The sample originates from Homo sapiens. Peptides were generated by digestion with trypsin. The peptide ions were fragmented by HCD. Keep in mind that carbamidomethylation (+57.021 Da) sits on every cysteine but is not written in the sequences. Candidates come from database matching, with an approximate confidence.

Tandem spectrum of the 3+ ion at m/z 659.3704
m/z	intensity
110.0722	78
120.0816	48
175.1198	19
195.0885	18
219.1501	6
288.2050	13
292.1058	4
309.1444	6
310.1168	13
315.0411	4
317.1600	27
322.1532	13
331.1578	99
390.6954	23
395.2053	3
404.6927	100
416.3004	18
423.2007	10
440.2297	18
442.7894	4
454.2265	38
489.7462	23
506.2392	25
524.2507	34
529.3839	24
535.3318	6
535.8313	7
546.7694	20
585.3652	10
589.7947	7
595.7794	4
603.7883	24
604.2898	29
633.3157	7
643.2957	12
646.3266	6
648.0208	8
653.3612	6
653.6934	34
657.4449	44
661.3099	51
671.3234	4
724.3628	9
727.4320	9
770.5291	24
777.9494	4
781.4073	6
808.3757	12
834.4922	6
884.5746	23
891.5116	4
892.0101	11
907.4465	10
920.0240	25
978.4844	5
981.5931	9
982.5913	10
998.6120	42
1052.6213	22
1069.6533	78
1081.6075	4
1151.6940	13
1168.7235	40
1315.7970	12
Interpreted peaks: 175.1198 (y1 +R), 288.2050 (y2 +I), 416.3004 (y3 +K), 529.3839 (y4 +L), 657.4449 (y5 +Q), 770.5291 (y6 +L), 884.5746 (y7 +N), 442.7894 (y7++), 998.6120 (y8 +N), 1069.6533 (y9 +A), 535.3318 (y9++), 1168.7235 (y10 +V), 1315.7970 (y11 +F), 891.5116 (y15++), 920.0240 (y16++ +G), 195.0885 (b2 +HG), 310.1168 (b3 +D), 423.2007 (b4 +L), 524.2507 (b5 +T), 661.3099 (b6 +H), 331.1578 (b6++), 808.3757 (b7 +F), 404.6927 (b7++), 907.4465 (b8 +V), 454.2265 (b8++), 978.4844 (b9 +A), 489.7462 (b9++), 546.7694 (b10++ +N), 603.7883 (b11++ +N), 724.3628 (b13++ +LQ), 981.5931 (y8-NH3), 1052.6213 (y9-NH3), 1151.6940 (y10-NH3), 292.1058 (b3-H2O), 506.2392 (b5-H2O), 643.2957 (b6-H2O), 322.1532 (b6-H2O++), 395.2053 (a4), 633.3157 (a6), 653.3612 (precursor-H2O+++), 653.6934 (precursor-NH3+++), 110.0722 (imm. H), 120.0816 (imm. F), 535.8313 (y9++ M+1), 604.2898 (b11++ M+1), 982.5913 (y8-NH3 M+1)
Sequence: HGDLTHFVANNLQLKIR [0.99]
PTMs: none; Chemical formula: C88H142N28O24; Monoisotopic mass: 1975.0752 Da; Precursor error: +7.2 ppm; Matched intensity: 88%; Cleavages seen: 16 of 16; Taxon: Homo sapiens; Observed mass: 1975.089 Da